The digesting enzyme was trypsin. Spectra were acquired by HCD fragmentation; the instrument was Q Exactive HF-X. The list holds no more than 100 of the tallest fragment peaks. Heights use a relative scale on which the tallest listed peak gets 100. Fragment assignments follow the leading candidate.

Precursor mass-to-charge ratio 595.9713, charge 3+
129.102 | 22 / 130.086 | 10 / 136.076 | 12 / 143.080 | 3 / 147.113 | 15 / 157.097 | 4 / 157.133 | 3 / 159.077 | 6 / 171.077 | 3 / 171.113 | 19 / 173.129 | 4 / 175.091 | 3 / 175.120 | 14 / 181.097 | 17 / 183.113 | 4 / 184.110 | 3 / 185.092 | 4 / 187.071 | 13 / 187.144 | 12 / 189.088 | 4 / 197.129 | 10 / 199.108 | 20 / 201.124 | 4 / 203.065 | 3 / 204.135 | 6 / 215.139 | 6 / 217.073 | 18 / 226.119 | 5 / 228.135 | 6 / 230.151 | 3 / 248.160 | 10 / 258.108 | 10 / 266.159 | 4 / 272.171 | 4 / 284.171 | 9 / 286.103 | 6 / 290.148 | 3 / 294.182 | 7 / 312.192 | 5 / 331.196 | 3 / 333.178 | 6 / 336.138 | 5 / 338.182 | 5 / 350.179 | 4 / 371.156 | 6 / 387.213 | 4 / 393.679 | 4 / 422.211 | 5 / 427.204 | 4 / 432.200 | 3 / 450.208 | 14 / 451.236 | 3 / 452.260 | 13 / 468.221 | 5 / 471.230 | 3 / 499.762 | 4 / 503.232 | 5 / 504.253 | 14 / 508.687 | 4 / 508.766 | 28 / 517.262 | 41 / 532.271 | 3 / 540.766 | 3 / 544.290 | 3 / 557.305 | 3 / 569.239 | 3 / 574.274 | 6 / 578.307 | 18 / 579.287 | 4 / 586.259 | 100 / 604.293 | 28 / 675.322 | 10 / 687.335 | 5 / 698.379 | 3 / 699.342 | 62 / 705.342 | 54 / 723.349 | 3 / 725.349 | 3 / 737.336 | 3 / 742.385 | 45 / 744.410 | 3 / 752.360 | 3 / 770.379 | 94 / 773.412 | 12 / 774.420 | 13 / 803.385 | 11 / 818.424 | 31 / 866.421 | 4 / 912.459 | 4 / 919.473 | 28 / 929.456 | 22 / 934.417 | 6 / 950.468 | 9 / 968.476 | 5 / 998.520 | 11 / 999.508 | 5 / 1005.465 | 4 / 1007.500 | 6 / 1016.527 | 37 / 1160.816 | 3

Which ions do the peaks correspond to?
129.102 (y1-H2O) | 130.086 (y1-NH3) | 147.113 (y1) | 157.097 (internal-SP-CO) | 159.077 (internal-GE-CO) | 171.077 (internal-TS-H2O) | 171.113 (internal-PT-CO) | 181.097 (internal-PT-H2O) | 185.092 (internal-SP) | 187.071 (internal-GE) | 187.144 (internal-TI-CO) | 189.088 (internal-TS) | 197.129 (internal-TI-H2O) | 199.108 (internal-PT) | 215.139 (internal-TI) | 258.108 (internal-AGE) | 294.182 (internal-PTI-H2O) | 312.192 (internal-PTI) | 333.178 (y3) | 350.179 (b7^2) | 371.156 (internal-PSGE) | 451.236 (y9-H2O^2) | 471.230 (b5) | 499.762 (y10-H2O^2) | 508.766 (y10^2) | 517.262 (y5) | 544.290 (y11^2) | 586.259 (b6) | 604.293 (y6) | 687.335 (y7-H2O) | 699.342 (b7) | 705.342 (y7) | 742.385 (a8) | 770.379 (b8) | 818.424 (y8) | 919.473 (y9) | 950.468 (b10-H2O) | 968.476 (b10) | 998.520 (y10-H2O) | 999.508 (y10-NH3) | 1016.527 (y10)

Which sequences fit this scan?
1) RAGEGDLAPTITSPSGEK | 0.99

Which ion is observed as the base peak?
m/z 586.259 is b6: the first 6 residues (RAGEGD), charge 1+.

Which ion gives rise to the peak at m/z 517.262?
For m/z 517.262, the assignment is y5: the last 5 residues (PSGEK), charge 1+.